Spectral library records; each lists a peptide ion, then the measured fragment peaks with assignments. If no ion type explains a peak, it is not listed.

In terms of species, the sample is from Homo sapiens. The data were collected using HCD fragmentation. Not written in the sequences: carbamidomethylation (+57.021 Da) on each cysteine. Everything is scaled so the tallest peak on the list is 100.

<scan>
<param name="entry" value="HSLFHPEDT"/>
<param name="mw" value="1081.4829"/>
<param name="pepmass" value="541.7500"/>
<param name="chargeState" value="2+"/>
<mz>102.0553 110.0716 120.0657 120.0809 197.1033 199.1077 201.1236 217.0812 225.0978 227.1026 235.0935 235.1194 311.6591 320.1724 338.1810 342.1294 364.1352 398.2183 415.7008 424.7057 443.1789 457.2560 461.1879 467.2413 479.1885 482.2193 485.2509 532.7433 580.2349 594.3131 598.2447 604.2978 622.3091 745.3145 858.4025 945.4298</mz>
<intensity>3 100 3 14 4 19 3 5 29 46 3 5 7 3 8 35 5 8 9 28 9 10 67 5 2 32 37 26 7 36 7 22 51 3 10 23</intensity>
<ann>"y1-H2O" "immonium H" "y1" "immonium F" "a2" "int(PE-CO)" "int(SL)" "y2-H2O" "b2" "int(PE)" "y2" "int(HP)" "b5++" "b3-H2O" "b3" "int(PED)" "y3" "int(LFH)" "b7-H2O++" "b7++" "y4-H2O" "a4" "y4" "b4-H2O" "int(HPED)" "b8++" "b4" "parent-H2O++" "y5-H2O" "a5" "y5" "b5-H2O" "b5" "y6" "y7" "y8"</ann>
</scan>
Reliability: very strong, 99%

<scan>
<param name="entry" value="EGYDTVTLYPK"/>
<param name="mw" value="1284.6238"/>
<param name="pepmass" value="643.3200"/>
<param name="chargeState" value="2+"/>
<mz>129.1028 130.0866 136.0757 147.1134 169.0617 187.0716 189.0873 199.0710 217.0823 226.1556 244.1654 332.1235 407.2284 447.1539 520.3173 548.1982 621.3607 720.4313 821.4770 936.5001 1099.5645</mz>
<intensity>7 4 100 8 5 5 7 4 15 14 69 6 34 4 7 30 45 25 21 24 6</intensity>
<ann>"y1-H2O" "y1-NH3" "immonium Y" "y1" "b2-H2O" "b2" "int(DT-CO)" "int(DT-H2O)" "int(DT)" "y2-H2O" "y2" "b3-H2O" "y3" "b4-H2O" "y4" "b5-H2O" "y5" "y6" "y7" "y8" "y9"</ann>
</scan>
Reliability: very strong, 99%

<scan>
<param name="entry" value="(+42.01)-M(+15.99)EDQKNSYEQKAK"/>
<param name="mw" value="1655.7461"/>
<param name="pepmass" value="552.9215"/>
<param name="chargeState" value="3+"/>
<mz>101.0704 102.0547 129.1020 130.0863 136.0753 147.1127 162.0584 190.0527 200.1379 201.1226 218.1491 244.0919 255.0971 346.2435 370.1232 383.7126 446.1798 457.2712 474.3007 498.1829 531.5889 585.3292 603.3491 603.8123 612.3199 612.8180 660.8301 661.3195 669.8303 725.3506 725.8487 734.3564 734.8550 766.4091 853.4417 891.3462 967.4826 1095.5897</mz>
<intensity>8 9 64 6 27 18 11 100 4 14 17 4 4 15 7 5 4 6 15 5 23 7 21 12 8 9 5 5 16 20 26 29 36 14 25 7 27 5</intensity>
<ann>"immonium Q" "immonium E" "y1-H2O" "y1-NH3" "immonium Y" "y1" "a1" "b1" "y2-H2O" "y2-NH3" "y2" "int(DQ)" "b2-CH4SO" "y3" "b3-CH4SO" "y6++" "b7++" "y4-NH3" "y4" "b4-CH4SO" "parent-CH4SO+++" "y5-H2O" "y5" "y10-NH3++" "y10++" "y10++ isotope" "y11-H2O++" "y11-NH3++" "y11++" "y12-H2O++" "y12-NH3++" "y12++" "y12++ isotope" "y6" "y7" "b7" "y8" "y9"</ann>
</scan>
Reliability: very strong, 99%

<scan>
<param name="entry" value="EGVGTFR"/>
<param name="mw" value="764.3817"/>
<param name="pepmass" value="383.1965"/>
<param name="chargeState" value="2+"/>
<mz>129.1019 157.0966 158.0915 159.0759 169.0602 175.1184 187.0707 231.6258 268.1282 281.1598 305.1595 322.1861 325.1493 405.2220 423.2332 426.1964 462.2442 480.2548 561.3122 579.3228 636.3436</mz>
<intensity>5 2 2 4 12 12 7 9 8 5 6 23 2 2 18 1 27 100 2 11 8</intensity>
<ann>"int(GV-CO)" "int(GV)" "y1-NH3" "a2" "b2-H2O" "y1" "b2" "y4-H2O++" "b3-H2O" "y5-H2O++" "y2-NH3" "y2" "b4-H2O" "y3-H2O" "y3" "b5-H2O" "y4-H2O" "y4" "y5-H2O" "y5" "y6"</ann>
</scan>
Reliability: very strong, 99%